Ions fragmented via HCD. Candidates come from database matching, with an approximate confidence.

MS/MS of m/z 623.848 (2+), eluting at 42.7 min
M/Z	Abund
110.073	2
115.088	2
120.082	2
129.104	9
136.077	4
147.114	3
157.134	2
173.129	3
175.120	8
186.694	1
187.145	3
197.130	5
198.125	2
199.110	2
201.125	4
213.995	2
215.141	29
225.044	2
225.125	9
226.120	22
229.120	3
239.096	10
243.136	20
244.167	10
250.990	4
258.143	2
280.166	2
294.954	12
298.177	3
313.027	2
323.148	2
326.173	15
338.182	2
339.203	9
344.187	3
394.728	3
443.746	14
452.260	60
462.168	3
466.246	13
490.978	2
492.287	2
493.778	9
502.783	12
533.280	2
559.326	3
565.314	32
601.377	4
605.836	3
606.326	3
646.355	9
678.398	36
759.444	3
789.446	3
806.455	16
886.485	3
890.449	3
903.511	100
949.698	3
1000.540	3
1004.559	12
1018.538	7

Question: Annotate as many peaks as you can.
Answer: y1 +R 175.120, y2 +Y 338.182, y3 +Q 466.246, y4 +V 565.314, y5 +I 678.398, y6 +Q 806.455, y7 +P 903.511, y7²⁺ 452.260, y8 +T 1004.559, y8²⁺ 502.783, y9²⁺ +L 559.326, b2 +EL 243.136, b3 +T 344.187, y7-NH3 886.485, y7-NH3²⁺ 443.746, y8-H2O²⁺ 493.778, b2-H2O 225.125, b3-H2O 326.173, a2 215.141, PQ-CO internal 198.125, TP internal 199.110, PQ internal 226.120, PQI internal 339.203, Imm-Y 136.077

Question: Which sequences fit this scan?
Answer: ELTPQIVQYR (99%)

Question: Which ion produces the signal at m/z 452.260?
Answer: For m/z 452.260, the assignment is y7²⁺: the last 7 residues (PQIVQYR), charge 2+.